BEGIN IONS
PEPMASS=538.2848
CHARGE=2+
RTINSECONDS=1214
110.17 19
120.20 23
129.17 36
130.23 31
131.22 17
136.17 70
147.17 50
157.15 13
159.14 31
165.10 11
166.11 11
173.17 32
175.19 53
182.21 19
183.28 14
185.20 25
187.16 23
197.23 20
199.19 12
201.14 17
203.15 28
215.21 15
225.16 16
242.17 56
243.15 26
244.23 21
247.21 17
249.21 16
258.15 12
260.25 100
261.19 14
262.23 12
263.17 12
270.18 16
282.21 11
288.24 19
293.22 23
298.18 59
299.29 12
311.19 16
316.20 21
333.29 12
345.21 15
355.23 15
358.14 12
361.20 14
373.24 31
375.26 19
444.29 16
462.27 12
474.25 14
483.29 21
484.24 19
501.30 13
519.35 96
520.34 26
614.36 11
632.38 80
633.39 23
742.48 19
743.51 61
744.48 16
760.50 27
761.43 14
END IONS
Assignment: DSIQIGSDLK (confidence 99%)
Mods: none
Elemental formula: C45H78N12O18
Calculated monoisotopic mass: 1074.5557 Da
Error: -0.6 ppm
Intensity explained: 49%
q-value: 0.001
From protein: Lysosomal aspartic protease (409341, A0A7M7R743)
Protein positions: 250-259
Neutral mass: 1074.555 Da
Peak identities: y1-H2O = 129.17, y1 = 147.17, a2 = 175.19, b2-H2O = 185.20, b2 = 203.15, y2-H2O = 242.17, y2 = 260.25, a3 = 288.24, b3-H2O = 298.18, b3 = 316.20, y3 = 375.26, b4 = 444.29, y4 = 462.27, y5-H2O = 501.30, y5 = 519.35, y5+i = 520.34, b6 = 614.36, y6 = 632.38, y6+i = 633.39, y7-H2O = 742.48, y7 = 760.50, y7+i = 761.43

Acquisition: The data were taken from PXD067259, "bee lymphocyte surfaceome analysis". In terms of species, the sample is from Apis mellifera. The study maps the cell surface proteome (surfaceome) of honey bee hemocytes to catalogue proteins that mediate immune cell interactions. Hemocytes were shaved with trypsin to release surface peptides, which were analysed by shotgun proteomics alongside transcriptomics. Sample details: material: hemocytes; extract: cell-surface tryptic shaving peptides. Proteins were digested with trypsin. These are HCD spectra acquired on Orbitrap Exploris 240. Fragments were measured at unit resolution, so match them within 0.5 m/z.